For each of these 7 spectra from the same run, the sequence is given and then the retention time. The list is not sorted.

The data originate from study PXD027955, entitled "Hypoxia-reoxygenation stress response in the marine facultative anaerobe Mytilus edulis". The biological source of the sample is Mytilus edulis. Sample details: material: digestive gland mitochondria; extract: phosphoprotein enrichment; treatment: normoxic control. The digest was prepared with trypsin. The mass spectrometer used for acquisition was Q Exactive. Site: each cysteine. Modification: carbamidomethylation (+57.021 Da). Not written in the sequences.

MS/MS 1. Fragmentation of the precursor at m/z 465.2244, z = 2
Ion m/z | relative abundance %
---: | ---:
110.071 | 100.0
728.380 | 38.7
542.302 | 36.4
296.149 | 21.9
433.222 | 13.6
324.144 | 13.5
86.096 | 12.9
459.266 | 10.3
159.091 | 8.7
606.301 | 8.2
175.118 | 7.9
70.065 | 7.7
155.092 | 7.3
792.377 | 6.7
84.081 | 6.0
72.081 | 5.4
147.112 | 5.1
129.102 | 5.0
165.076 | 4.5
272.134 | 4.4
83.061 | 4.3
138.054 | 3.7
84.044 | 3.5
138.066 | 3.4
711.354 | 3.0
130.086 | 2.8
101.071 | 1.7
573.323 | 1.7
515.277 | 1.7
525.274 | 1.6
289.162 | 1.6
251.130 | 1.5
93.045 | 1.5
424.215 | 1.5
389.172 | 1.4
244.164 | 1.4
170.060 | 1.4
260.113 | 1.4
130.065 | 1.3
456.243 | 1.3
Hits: {"HWM[+15.9949]GLNR": "99%"}
Explained peaks: 175.12 y1 +R; 289.16 y2 +N; 459.27 y4 +GL; 606.30 y5 +M[+15.9949]; 792.38 y6 +W; 324.14 b2 +HW; 272.13 y2-17; 542.30 y5-64; 728.38 y6-64; 296.15 a2; 433.22 p-64(2+); 86.10 imm L/I; 110.07 imm H; 159.09 imm W
RT (min): 25.5

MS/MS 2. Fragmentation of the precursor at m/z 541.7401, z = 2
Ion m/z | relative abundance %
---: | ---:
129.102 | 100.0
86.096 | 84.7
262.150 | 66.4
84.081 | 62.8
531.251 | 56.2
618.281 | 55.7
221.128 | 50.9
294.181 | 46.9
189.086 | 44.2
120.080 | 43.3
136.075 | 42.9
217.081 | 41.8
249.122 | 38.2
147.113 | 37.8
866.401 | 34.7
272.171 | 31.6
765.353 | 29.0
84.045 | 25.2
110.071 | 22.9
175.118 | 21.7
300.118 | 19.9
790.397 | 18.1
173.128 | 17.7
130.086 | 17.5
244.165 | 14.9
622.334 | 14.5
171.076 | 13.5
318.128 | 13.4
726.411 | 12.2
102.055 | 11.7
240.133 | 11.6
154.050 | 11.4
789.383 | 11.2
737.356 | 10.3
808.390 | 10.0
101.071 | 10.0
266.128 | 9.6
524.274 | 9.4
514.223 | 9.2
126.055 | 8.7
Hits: {"SETFSPGDSR": "99%"}
Explained peaks: 175.12 y1 +R; 262.15 y2 +S; 531.25 y5 +PGD; 266.13 y5(2+); 618.28 y6 +S; 765.35 y7 +F; 866.40 y8 +T; 217.08 b2 +SE; 318.13 b3 +T; 514.22 y5-17; 300.12 b3-18; 189.09 a2; 84.05 imm E-18; 102.06 imm E; 120.08 imm F
RT (min): 34.1

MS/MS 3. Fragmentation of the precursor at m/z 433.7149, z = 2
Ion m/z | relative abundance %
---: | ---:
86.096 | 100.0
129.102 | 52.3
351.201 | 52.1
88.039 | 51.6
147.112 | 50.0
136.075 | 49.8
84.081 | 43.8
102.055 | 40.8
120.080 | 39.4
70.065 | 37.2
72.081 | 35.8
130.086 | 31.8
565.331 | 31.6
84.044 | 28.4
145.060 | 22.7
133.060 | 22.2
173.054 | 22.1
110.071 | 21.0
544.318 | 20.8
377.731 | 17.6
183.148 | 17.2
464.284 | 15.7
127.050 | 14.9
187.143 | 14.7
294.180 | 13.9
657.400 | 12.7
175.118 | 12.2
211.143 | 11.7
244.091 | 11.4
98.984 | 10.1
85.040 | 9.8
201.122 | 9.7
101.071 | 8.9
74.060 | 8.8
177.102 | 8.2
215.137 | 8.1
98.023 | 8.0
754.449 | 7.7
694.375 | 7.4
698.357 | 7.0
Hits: {"DGETIGFK": "99%"}
Explained peaks: 147.11 y1 +K; 294.18 y2 +F; 351.20 y3 +G; 464.28 y4 +I; 565.33 y5 +T; 694.38 y6 +E; 173.05 b2 +DG; 129.10 y1-18; 130.09 y1-17; 88.04 a1; 145.06 a2; 187.14 internal TI-28; 215.14 internal TI; 74.06 imm T; 84.04 imm E-18; 84.08 imm K-17; 86.10 imm L/I; 102.06 imm E; 120.08 imm F
RT (min): 58.9

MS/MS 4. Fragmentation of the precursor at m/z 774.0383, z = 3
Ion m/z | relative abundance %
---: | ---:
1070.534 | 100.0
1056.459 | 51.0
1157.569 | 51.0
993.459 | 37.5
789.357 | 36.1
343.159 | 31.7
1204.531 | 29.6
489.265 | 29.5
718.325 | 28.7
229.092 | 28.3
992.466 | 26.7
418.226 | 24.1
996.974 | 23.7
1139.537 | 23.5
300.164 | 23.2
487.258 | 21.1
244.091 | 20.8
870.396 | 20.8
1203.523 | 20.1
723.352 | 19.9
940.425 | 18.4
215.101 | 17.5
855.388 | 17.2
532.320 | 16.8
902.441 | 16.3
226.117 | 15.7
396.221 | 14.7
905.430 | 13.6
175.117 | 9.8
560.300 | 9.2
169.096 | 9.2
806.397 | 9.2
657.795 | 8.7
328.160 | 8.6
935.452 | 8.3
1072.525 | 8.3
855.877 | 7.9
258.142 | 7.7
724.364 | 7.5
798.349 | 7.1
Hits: {"GGNVLAVDENGHSPALACAPTNR": "99%"}
Explained peaks: 175.12 y1 +R; 487.26 y4 +PTN; 718.33 y6 +CA; 789.36 y7 +A; 902.44 y8 +L; 1070.53 y10 +PA; 1157.57 y11 +S; 855.39 y16(2+); 940.43 y18(2+) +AV; 996.97 y19(2+) +L; 229.09 b3 +GGN; 328.16 b4 +V; 1139.54 y11-18; 300.16 a4; 169.10 internal PA; 215.10 internal VD; 244.09 internal EN
RT (min): 68.1

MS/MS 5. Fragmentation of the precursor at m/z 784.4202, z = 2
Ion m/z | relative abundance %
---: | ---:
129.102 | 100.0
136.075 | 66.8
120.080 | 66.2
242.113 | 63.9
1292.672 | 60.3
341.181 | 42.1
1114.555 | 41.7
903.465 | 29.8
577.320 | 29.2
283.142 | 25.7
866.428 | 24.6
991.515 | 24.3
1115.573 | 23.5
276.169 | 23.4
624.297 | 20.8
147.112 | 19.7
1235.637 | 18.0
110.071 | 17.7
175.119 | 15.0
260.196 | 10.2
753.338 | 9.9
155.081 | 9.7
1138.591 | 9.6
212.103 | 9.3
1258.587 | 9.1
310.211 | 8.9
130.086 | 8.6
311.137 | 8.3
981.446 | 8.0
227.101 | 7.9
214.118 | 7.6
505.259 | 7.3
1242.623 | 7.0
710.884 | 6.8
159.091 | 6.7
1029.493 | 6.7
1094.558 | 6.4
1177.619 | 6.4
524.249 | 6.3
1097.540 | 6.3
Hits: {"FKGPFTDVVTSELK": "99%"}
Explained peaks: 147.11 y1 +K; 260.20 y2 +L; 1138.59 y10; 1235.64 y11 +P; 1292.67 y12 +G; 710.88 y13(2+) +K; 276.17 b2 +FK; 577.32 b5 +GPF; 991.52 b9; 129.10 y1-18; 130.09 y1-17; 120.08 imm F
RT (min): 93.9

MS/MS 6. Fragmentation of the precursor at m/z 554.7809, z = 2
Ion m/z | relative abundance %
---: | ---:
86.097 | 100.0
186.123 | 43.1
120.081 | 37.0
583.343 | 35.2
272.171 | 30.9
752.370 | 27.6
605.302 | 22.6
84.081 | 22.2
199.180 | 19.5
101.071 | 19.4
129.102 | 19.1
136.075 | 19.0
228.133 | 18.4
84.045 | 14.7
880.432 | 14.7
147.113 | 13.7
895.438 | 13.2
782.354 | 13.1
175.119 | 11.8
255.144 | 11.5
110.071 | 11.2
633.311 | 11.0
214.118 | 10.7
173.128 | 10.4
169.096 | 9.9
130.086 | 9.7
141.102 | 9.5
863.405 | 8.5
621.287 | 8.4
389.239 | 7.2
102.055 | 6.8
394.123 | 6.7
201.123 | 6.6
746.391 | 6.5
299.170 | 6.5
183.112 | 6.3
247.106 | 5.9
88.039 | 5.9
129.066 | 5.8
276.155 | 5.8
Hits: {"NVLYDDLEK": "99%"}
Explained peaks: 147.11 y1 +K; 276.16 y2 +E; 389.24 y3 +L; 782.35 y6 +YDD; 895.44 y7 +L; 214.12 b2 +NV; 129.10 y1-18; 130.09 y1-17; 186.12 a2; 394.12 internal YDD; 84.05 imm E-18; 84.08 imm K-17; 86.10 imm L/I; 88.04 imm D; 102.06 imm E; 136.08 imm Y
RT (min): 76.0

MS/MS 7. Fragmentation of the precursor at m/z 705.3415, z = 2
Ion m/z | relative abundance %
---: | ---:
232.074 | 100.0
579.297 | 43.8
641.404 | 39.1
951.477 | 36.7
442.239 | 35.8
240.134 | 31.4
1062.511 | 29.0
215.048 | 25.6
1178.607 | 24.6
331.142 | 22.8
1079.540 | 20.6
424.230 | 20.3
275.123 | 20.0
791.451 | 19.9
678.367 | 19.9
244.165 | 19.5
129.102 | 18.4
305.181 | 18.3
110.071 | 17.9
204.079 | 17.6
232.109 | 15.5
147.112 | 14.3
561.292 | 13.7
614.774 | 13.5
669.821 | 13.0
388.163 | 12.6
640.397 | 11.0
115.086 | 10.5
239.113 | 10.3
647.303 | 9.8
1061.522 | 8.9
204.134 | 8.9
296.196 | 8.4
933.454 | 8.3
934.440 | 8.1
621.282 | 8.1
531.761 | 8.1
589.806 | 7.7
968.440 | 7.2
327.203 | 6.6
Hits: {"ACVQCLVHHTGK": "99%"}
Explained peaks: 147.11 y1 +K; 204.13 y2 +G; 305.18 y3 +T; 442.24 y4 +H; 579.30 y5 +H; 678.37 y6 +V; 791.45 y7 +L; 951.48 y8 +C; 1079.54 y9 +Q; 1178.61 y10 +V; 589.81 y10(2+); 669.82 y11(2+) +C; 232.07 b2 +AC; 331.14 b3 +V; 968.44 b8; 129.10 y1-18; 424.23 y4-18; 561.29 y5-18; 1061.52 y9-18; 1062.51 y9-17; 531.76 y9-17(2+); 204.08 a2; 239.11 internal HT; 275.12 internal HH; 388.16 internal CVQ; 110.07 imm H
RT (min): 18.2